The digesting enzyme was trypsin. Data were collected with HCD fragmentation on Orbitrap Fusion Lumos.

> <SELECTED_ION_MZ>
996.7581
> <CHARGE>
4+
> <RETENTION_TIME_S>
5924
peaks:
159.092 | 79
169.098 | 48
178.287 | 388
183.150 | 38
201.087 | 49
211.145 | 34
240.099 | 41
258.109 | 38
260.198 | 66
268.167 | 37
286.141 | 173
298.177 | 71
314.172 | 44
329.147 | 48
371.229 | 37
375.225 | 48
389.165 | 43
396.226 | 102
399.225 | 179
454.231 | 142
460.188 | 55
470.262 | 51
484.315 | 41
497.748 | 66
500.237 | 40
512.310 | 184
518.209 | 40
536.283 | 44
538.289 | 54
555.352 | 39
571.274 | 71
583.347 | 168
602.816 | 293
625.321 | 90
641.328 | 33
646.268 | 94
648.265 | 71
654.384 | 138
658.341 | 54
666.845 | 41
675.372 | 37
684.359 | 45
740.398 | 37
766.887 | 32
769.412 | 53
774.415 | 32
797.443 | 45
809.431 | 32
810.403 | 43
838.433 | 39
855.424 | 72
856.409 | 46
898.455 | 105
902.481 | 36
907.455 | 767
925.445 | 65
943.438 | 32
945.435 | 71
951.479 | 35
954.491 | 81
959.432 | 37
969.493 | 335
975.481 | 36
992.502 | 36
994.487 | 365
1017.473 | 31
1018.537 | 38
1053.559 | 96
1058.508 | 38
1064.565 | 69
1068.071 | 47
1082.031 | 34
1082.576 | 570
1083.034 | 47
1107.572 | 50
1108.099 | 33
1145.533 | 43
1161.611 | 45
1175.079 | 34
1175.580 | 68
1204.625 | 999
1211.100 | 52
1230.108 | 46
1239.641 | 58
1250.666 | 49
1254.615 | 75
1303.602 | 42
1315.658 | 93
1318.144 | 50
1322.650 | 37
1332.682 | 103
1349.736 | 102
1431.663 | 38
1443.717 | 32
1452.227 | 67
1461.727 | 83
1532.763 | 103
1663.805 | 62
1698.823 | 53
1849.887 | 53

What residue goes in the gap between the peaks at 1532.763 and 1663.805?
The match is methionine (M): gap 131.042, residue mass 131.040.

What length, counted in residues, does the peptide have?
Residue count: 38.

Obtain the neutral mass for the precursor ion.
3983.003 Da, i.e. (m/z − 1.00728) × 4.

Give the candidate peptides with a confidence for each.
GDLLLAADEALPAVQSASVDVVWMAEQPLSPGQSYDIK (confidence 0.99)

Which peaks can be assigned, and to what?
[(1204.625, "y11"), (907.455, "y8"), (1082.576, "b11"), (994.487, "y9"), (969.493, "b10"), (602.816, "y11^2"), (512.310, "b5"), (399.225, "b4"), (286.141, "b3"), (583.347, "b6"), (454.231, "y8^2"), (654.384, "b7"), (898.455, "b9"), (1532.763, "y14"), (1332.682, "y12"), (396.226, "int(PAVQ)"), (1349.736, "b14"), (1315.658, "y12-17"), (625.321, "y5"), (1461.727, "y13"), (159.092, "imm W"), (298.177, "int(PLS)"), (648.265, "int(PGQSYD)"), (1064.565, "b11-18"), (1175.580, "y21^2 iso1"), (260.198, "y2"), (497.748, "y9^2"), (925.445, "y16^2"), (1663.805, "y15"), (460.188, "int(MAEQ)"), (538.289, "y4"), (769.412, "b8"), (1849.887, "y16"), (1107.572, "y10"), (1318.144, "y24^2"), (201.087, "int(EA)"), (1250.666, "b13"), (329.147, "int(AEQ)"), (375.225, "y3"), (169.098, "int(PA)"), (1161.611, "b12-18"), (314.172, "int(EAL)"), (389.165, "int(WMA)"), (810.403, "y7"), (240.099, "int(EQ-18)"), (484.315, "a5"), (666.845, "y12^2"), (518.209, "int(WMAE)"), (555.352, "a6"), (258.109, "int(EQ)"), (183.150, "int(LP-28)"), (268.167, "int(PAV)"), (371.229, "a4"), (992.502, "p-17^4"), (951.479, "b10-18"), (211.145, "int(LP)"), (1175.079, "y21^2"), (1082.031, "y19^2"), (766.887, "y14^2"), (1443.717, "y13-18")]

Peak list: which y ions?
y2, y3, y4, y5, y7, y8, y9, y10, y11, y12, y13, y14, y15, y16, y19, y21 and y24.